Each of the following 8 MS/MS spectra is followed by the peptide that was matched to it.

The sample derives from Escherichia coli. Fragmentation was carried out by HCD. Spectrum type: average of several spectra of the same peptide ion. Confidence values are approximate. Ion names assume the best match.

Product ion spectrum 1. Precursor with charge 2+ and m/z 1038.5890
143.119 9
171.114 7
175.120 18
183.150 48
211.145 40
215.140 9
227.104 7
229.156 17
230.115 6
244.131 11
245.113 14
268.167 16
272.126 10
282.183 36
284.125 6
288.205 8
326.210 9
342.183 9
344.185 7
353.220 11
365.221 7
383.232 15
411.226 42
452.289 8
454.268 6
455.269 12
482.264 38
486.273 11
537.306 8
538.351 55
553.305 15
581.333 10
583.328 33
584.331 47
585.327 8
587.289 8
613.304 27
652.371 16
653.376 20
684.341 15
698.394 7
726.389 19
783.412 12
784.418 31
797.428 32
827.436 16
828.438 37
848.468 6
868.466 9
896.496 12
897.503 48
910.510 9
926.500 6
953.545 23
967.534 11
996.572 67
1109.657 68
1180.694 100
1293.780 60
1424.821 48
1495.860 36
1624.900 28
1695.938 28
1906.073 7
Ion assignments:
* 143.119 = a2
* 171.114 = b2
* 175.120 = y1
* 183.150 = int. PI-CO
* 211.145 = int. PI
* 268.167 = b3
* 272.126 = int. AEA
* 282.183 = int. PIA
* 288.205 = y2
* 411.226 = int. PIAE
* 452.289 = b5
* 482.264 = int. PIAEA
* 538.351 = y4
* 581.333 = b6
* 613.304 = int. PIAEAM
* 652.371 = b7
* 653.376 = y5
* 783.412 = b8
* 784.418 = y6
* 848.468 = y15^2+
* 896.496 = b9
* 897.503 = y7
* 953.545 = y17^2+
* 967.534 = b10
* 996.572 = y8
* 1109.657 = y9
* 1180.694 = y10
* 1293.780 = y11
* 1424.821 = y12
* 1495.860 = y13
* 1624.900 = y14
* 1695.938 = y15
* 1906.073 = y17
Top candidate: AVPIAEAMLAIVLMDHLLR
ID confidence: very strong

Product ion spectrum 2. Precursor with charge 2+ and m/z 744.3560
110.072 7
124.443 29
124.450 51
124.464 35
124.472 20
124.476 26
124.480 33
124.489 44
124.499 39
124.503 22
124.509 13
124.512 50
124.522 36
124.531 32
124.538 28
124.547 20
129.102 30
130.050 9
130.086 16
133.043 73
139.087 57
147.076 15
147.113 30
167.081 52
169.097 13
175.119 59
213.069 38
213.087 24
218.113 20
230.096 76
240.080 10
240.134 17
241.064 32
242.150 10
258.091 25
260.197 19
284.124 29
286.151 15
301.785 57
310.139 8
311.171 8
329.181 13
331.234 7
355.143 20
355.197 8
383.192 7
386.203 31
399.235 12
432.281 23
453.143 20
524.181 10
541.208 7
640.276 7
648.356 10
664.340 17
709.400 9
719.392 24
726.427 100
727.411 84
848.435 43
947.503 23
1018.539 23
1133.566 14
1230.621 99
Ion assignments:
* 129.102 = y1-H2O
* 130.086 = y1-NH3
* 133.043 = a1
* 147.113 = y1
* 230.096 = a2
* 240.080 = b2-H2O
* 258.091 = b2
* 260.197 = y2
* 284.124 = int. PDA
* 310.139 = int. PPD
* 331.234 = y3
* 355.143 = b3
* 383.192 = int. PDAV
* 432.281 = y4
* 541.208 = b5
* 640.276 = b6
* 648.356 = y6
* 664.340 = y13^2+
* 719.392 = y7
* 848.435 = y8
* 947.503 = y9
* 1018.539 = y10
* 1133.566 = y11
* 1230.621 = y12
Top candidate: C[Carbamidomethyl]PPDAVEATDTALK
ID confidence: very strong

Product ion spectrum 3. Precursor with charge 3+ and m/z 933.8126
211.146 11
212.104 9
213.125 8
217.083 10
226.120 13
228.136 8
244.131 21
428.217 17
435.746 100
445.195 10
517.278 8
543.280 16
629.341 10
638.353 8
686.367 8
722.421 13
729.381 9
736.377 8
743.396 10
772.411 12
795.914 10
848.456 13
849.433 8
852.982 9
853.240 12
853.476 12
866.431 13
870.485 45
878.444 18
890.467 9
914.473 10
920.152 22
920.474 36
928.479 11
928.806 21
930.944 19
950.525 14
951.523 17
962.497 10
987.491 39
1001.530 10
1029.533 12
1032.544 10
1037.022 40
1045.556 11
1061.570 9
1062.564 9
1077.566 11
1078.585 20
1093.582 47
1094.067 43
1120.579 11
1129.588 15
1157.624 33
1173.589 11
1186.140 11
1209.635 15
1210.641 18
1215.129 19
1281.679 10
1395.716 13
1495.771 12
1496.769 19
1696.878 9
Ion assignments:
* 217.083 = a2
* 543.280 = b5
* 722.421 = y6
* 743.396 = b7
* 795.914 = b16^2+
* 890.467 = b8
* 950.525 = y8
* 1032.544 = b10
* 1061.570 = y9-NH3
* 1062.564 = y9-NH3 13C
* 1078.585 = y9
* 1120.579 = y21-NH3^2+
* 1173.589 = b12-NH3
* 1209.635 = y10
* 1210.641 = y10 13C
* 1395.716 = y12
* 1496.769 = y13
* 1696.878 = y15
Top candidate: DEGKITVFAAASLTN[Deamidated]AMQDIATQFKK
ID confidence: strong

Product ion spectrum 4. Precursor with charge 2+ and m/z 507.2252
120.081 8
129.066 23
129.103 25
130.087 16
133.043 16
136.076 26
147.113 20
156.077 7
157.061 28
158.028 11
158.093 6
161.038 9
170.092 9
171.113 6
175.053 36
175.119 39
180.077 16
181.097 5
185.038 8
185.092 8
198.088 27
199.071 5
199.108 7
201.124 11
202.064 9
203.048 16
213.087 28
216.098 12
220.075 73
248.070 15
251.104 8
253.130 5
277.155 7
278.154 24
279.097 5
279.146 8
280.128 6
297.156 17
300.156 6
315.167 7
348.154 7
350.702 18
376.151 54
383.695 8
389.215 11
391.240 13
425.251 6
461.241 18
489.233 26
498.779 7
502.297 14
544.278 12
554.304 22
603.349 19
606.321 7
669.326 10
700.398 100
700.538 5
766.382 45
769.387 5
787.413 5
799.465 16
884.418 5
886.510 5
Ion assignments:
* 129.103 = y1-H2O
* 130.087 = y1-NH3
* 133.043 = a1
* 136.076 = Y immonium
* 147.113 = y1
* 220.075 = a2
* 248.070 = b2
* 278.154 = y2
* 376.151 = int. PDY
* 383.695 = y6^2+
* 391.240 = y3
* 489.233 = int. PDYL
* 554.304 = y4
* 669.326 = y5
* 766.382 = y6
Top candidate: C[Carbamidomethyl]SPDYLMK
ID confidence: very strong

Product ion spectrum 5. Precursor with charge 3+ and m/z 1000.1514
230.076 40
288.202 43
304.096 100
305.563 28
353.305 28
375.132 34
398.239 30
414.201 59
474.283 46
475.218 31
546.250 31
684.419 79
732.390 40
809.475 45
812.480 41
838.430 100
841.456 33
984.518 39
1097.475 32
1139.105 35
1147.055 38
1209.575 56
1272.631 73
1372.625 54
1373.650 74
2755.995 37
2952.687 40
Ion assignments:
* 288.202 = y2
* 304.096 = b3
* 375.132 = b4
* 732.390 = y13^2+
* 809.475 = y6
* 838.430 = y15^2+
* 1139.105 = y20^2+
Top candidate: DGMAMDTFIVLEPDGNPLSADRHEVIR
ID confidence: strong

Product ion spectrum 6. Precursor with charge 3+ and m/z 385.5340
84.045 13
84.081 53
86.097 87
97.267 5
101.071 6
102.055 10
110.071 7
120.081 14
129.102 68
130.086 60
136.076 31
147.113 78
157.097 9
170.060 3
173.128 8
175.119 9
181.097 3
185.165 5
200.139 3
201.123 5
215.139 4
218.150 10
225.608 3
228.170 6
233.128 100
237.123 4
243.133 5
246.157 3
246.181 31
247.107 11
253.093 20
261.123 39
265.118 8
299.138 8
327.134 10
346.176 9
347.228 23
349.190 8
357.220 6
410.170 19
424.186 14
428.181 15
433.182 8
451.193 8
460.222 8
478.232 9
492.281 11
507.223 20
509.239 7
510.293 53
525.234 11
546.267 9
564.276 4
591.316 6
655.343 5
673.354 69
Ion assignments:
* 84.045 = E-H2O immonium
* 84.081 = K-NH3 immonium
* 86.097 = L/I immonium
* 102.055 = E immonium
* 110.071 = H immonium
* 129.102 = y1-H2O
* 130.086 = y1-NH3
* 147.113 = y1
* 200.139 = y2-H2O
* 201.123 = y2-NH3
* 218.150 = y2
* 253.093 = b2
* 349.190 = y3
* 433.182 = b4-H2O
* 451.193 = b4
* 460.222 = y4-H2O
* 478.232 = y4
* 546.267 = b5-H2O
* 564.276 = b5
* 591.316 = y5
Top candidate: DHPTILEMAK
ID confidence: very strong

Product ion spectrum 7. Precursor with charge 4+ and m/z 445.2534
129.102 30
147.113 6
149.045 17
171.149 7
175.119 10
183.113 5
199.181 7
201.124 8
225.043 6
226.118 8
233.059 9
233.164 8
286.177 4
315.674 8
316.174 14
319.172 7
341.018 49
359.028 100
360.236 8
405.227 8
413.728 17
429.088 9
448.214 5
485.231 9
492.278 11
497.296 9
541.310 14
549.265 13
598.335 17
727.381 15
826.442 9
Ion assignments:
* 129.102 = y1-H2O
* 147.113 = y1
* 360.236 = y3
* 405.227 = y7-NH3^2+
* 413.728 = y7^2+
* 485.231 = b5
* 497.296 = y4
* 541.310 = y10^2+
* 727.381 = y6
* 826.442 = y7
Top candidate: AQGLDIVVGVVETHGRK
ID confidence: very strong

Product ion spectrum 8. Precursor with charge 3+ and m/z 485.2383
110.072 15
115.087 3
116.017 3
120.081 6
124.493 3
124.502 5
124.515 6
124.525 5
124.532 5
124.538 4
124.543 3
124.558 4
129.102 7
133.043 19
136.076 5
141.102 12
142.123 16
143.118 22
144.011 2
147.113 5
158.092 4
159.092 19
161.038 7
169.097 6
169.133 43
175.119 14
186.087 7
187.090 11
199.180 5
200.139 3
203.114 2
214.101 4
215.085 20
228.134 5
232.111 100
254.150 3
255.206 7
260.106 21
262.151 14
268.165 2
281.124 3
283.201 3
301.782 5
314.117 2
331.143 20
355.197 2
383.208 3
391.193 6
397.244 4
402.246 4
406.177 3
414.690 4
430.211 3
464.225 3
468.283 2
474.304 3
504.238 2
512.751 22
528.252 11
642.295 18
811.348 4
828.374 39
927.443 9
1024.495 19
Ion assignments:
* 110.072 = H immonium
* 133.043 = a1
* 158.092 = y1-NH3
* 159.092 = W immonium
* 175.119 = y1
* 232.111 = a2
* 260.106 = b2
* 262.151 = y2
* 268.165 = int. AVP
* 331.143 = b3
* 383.208 = int. PVW
* 391.193 = y3
* 406.177 = y6-NH3^2+
* 414.690 = y6^2+
* 430.211 = b4
* 464.225 = y7^2+
* 504.238 = y8-NH3^2+
* 512.751 = y8^2+
* 528.252 = y4
* 642.295 = y5
* 811.348 = y6-NH3
* 828.374 = y6
* 927.443 = y7
* 1024.495 = y8
Top candidate: C[Carbamidomethyl]VAVPVWNHESR
ID confidence: very strong